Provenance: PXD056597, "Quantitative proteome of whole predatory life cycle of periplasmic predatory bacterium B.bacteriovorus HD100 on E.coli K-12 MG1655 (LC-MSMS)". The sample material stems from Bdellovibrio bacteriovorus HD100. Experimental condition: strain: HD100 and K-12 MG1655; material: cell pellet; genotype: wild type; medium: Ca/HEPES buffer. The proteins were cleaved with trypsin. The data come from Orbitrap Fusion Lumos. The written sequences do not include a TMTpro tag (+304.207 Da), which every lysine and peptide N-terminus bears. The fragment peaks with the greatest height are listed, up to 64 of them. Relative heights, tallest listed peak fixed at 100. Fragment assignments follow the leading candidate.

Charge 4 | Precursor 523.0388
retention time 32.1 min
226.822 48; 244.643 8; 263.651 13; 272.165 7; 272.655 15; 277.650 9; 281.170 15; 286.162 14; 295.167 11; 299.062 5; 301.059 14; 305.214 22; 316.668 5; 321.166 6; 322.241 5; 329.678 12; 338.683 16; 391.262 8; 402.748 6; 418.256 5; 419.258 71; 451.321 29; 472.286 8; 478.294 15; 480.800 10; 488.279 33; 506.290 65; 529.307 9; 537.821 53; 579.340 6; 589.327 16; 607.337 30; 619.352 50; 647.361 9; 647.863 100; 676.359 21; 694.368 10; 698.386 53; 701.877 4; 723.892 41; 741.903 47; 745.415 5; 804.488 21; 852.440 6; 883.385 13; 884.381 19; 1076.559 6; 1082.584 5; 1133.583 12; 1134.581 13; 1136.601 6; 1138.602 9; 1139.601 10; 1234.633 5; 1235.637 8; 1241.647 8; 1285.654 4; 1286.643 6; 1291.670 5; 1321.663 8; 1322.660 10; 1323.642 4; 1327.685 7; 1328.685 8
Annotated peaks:
305.214: whole tag
391.262: a1
402.748: y5^2
419.258: b1
451.321: y1
472.286: y6-NH3^2
478.294: a2
480.800: y6^2
488.279: b2-H2O
506.290: b2
529.307: y7-NH3^2
537.821: y7^2
579.340: a3
589.327: b3-H2O
607.337: b3
619.352: y8^2
647.863: y9^2
676.359: b4-H2O
694.368: b4
698.386: y10^2
741.903: y11^2
804.488: y5
852.440: b6
1285.654: b9
Best match: NSTSTGYNRPAGQK
How sure: secure
Modified residues: only the fixed ones
Formula: C76[13C]14H147N23[15N]4O29
Monoisotopic mass: 2088.1209 Da
Precursor mass error: +2.5 ppm
Bonds covered: 10 of 13
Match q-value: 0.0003
Source protein: Putative pilus assembly transmembrane protein (PilQ, Q6MRH2)
Residues: 450-463